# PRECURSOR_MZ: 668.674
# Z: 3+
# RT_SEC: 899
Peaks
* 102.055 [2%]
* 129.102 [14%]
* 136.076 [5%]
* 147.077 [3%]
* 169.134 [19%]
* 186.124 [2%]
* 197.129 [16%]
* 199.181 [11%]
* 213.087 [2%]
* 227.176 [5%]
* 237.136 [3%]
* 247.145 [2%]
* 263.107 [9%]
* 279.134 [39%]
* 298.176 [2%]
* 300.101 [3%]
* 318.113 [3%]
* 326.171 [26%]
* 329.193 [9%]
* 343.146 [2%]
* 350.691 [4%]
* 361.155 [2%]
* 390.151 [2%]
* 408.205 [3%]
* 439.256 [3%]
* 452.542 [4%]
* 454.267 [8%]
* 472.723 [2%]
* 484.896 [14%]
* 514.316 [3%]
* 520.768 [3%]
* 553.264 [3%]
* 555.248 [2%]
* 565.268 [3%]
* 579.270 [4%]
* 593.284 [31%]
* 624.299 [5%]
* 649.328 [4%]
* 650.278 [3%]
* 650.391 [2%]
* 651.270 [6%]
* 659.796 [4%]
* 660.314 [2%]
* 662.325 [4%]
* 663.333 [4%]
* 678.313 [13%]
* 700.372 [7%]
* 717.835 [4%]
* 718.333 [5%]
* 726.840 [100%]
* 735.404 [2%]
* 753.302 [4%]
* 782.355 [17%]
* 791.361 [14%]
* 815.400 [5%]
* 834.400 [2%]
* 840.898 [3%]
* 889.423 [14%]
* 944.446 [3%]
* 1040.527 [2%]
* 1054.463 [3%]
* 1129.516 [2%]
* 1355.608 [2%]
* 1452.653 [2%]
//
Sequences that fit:
* LLPVEPPEGQEN(deam)GEGKPGR - confident
Molecular formula: C86H138N24O31
Monoisotopic mass: 2002.9960 Da
Intensity explained: 65%
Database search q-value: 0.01
Observed mass: 2003.000 Da
Residues the ladder does not order: P7-E8, G9-Q10, G13-E14, G15-K16, P17-R19
Assigned peaks: y14 2+ (726.840); y17 3+ (593.284); int(PVE) (326.171); int(PV-CO) (169.134); y15-H2O 2+ (782.355); int(PV) (197.129); y17 2+ (889.423); y15 2+ (791.361); y13 2+ (678.313); a2 (199.181); y3 (329.193); y7 (700.372); b2 (227.176); y8 (815.400); y14-NH3 2+ (718.333); y7 2+ (350.691); y14-H2O 2+ (717.835); y11 2+ (565.268); y5 (514.316); y16 2+ (840.898); y8 2+ (408.205); y9 (944.446); int(LPVE) (439.256); int(GK) (186.124); y14 (1452.653); immonium E (102.055); y11 (1129.516); y13 (1355.608); y9 2+ (472.723)

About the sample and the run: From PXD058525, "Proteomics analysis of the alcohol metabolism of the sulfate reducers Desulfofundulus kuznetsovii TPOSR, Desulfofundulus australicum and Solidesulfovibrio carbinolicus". Proteolytic enzyme: trypsin. Precursors were fragmented using HCD; instrument: Orbitrap Exploris 480.